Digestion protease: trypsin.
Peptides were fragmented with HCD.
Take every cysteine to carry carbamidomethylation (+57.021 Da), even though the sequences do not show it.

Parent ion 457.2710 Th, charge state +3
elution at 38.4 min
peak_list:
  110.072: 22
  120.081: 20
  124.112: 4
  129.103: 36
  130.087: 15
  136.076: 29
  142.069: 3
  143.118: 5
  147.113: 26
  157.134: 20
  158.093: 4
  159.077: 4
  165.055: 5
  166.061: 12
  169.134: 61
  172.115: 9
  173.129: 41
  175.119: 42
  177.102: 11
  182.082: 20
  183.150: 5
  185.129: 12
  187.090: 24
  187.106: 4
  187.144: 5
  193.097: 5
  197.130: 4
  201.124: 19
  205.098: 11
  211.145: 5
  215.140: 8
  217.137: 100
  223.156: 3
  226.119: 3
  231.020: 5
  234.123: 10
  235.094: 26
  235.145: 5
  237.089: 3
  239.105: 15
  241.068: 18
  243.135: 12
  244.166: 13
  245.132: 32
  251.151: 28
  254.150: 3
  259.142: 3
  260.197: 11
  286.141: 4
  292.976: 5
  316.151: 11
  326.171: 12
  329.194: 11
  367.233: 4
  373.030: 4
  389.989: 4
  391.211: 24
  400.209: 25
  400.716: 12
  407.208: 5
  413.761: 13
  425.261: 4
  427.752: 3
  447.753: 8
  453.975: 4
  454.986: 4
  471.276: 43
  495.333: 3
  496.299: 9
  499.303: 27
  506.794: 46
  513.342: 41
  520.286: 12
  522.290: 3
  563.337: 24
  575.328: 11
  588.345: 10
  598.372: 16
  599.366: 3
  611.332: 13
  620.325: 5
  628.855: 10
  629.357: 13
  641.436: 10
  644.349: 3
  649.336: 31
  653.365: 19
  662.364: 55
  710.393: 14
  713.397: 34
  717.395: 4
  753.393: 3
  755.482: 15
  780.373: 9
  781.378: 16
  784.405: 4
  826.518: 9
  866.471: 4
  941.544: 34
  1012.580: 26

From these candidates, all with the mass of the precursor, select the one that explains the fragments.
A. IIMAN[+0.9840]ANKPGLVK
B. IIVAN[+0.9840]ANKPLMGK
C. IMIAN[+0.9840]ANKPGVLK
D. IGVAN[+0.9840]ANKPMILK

Select C (IMIAN[+0.9840]ANKPGVLK). Matching the b and y ions to the spectrum gives 11 for A, 2 for B, 14 for C and 5 for D.

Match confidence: 99%
Ions assigned:
217.137 a2
506.794 y10++
471.276 y9++
513.342 y5
129.103 y1-H2O
941.544 y9
245.132 b2
147.113 y1
1012.580 y10
563.337 y11++
130.087 y1-NH3
755.482 y7
413.761 y8++
629.357 y12++ 13C
260.197 y2
641.436 y6
628.855 y12++
826.518 y8
367.233 internal-PGVL
254.150 internal-PGV